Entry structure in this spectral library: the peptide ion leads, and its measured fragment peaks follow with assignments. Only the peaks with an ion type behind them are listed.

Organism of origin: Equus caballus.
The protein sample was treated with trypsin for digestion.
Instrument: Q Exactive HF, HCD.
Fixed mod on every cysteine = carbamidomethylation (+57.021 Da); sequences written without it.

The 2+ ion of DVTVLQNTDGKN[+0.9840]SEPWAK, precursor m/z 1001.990
	{187.107, 204} = a2
	{201.123, 109} = y2-NH3
	{215.102, 238} = b2
	{218.150, 268} = y2
	{242.150, 103} = internal-LQ
	{284.139, 98} = internal-PW
	{298.140, 622} = b3-H2O
	{316.150, 663} = b3
	{397.207, 832} = b4-H2O
	{415.219, 518} = b4
	{501.282, 999} = y4
	{510.295, 114} = b5-H2O
	{528.305, 288} = b5
	{717.355, 575} = y6
	{729.825, 145} = y13-NH3++
	{738.339, 147} = y13++
	{794.880, 326} = y14++
	{832.385, 602} = y7
	{844.416, 156} = y15++
	{894.945, 241} = y16++
	{1017.504, 389} = y9
	{1132.534, 159} = y10
	{1233.572, 254} = y11
	{1286.622, 162} = b12
	{1330.607, 109} = y12-NH3
	{1347.614, 510} = y12
	{1457.678, 113} = y13-H2O
	{1458.654, 323} = y13-NH3
	{1502.696, 282} = b14
	{1588.761, 349} = y14
Estimated probability: 99%

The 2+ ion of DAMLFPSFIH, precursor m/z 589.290
	{156.077, 517} = y1
	{187.071, 587} = b2
	{269.162, 257} = y2
	{318.113, 933} = b3
	{332.160, 395} = internal-FPS
	{600.314, 999} = y5
	{747.390, 334} = y6
Estimated probability: 99%

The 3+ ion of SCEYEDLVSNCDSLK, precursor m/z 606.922
	{248.069, 143} = b2
	{347.228, 112} = y3
	{377.113, 171} = b3
	{462.257, 64} = y4
	{537.184, 71} = internal-EYED
	{540.172, 112} = b4
	{622.282, 176} = y5
	{736.332, 196} = y6
	{766.238, 66} = b6-H2O
	{784.244, 300} = b6
	{823.362, 999} = y7
	{897.323, 86} = b7
	{922.429, 190} = y8
Estimated probability: 99%

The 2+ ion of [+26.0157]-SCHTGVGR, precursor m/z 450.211
	{110.071, 396} = imm(H)
	{158.092, 60} = y1-NH3
	{175.119, 437} = y1
	{215.115, 58} = y2-NH3
	{232.140, 97} = y2
	{239.114, 59} = internal-HT
	{246.091, 332} = a2
	{274.086, 221} = b2
	{304.667, 288} = y6-H2O++
	{313.672, 423} = y6++
	{385.175, 63} = y7-NH3++
	{388.230, 450} = y4
	{393.688, 88} = y7++
	{411.141, 97} = b3
	{441.206, 305} = parent-H2O++
	{489.278, 885} = y5
	{512.190, 55} = b4
	{608.327, 120} = y6-H2O
	{609.314, 68} = y6-NH3
	{626.337, 999} = y6
Estimated probability: 90%